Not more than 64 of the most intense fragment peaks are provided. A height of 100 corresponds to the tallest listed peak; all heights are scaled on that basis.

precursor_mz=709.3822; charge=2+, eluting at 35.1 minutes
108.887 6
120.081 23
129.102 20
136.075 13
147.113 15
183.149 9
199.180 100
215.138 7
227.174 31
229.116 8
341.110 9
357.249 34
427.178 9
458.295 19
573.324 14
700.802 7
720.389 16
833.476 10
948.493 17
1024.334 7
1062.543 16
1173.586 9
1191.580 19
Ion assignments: 147.113 (y1 +K) | 357.249 (y3 +PL) | 458.295 (y4 +T) | 573.324 (y5 +D) | 720.389 (y6 +F) | 833.476 (y7 +L) | 948.493 (y8 +D) | 1062.543 (y9 +N) | 1191.580 (y10 +E) | 227.174 (b2 +LI) | 129.102 (y1-H2O) | 1173.586 (y10-H2O) | 199.180 (a2) | 229.116 (int(DL)) | 120.081 (imm(F))
Candidate sequences:
- LIENDLFDTPLK, 99%
PTMs: none; Explained intensity: 84%; Backbone bonds with an ion: 9 of 11; From protein: Peptidase M1 membrane alanine aminopeptidase domain-containing protein (H312_01314, A0A059F297); Residues: 472-483; Taxon: Anncaliia algerae; Observed mass: 1416.750 Da; Residues the ladder does not order: P10-L11

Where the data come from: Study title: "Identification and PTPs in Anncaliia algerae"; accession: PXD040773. Source organism: Anncaliia algerae. Sample details: material: purified polar tubes from germinated spores; extract: total extract: 2.5% SDS with 100 mM DTT. The digestion used trypsin. Fragmentation: HCD; instrument: Q Exactive HF.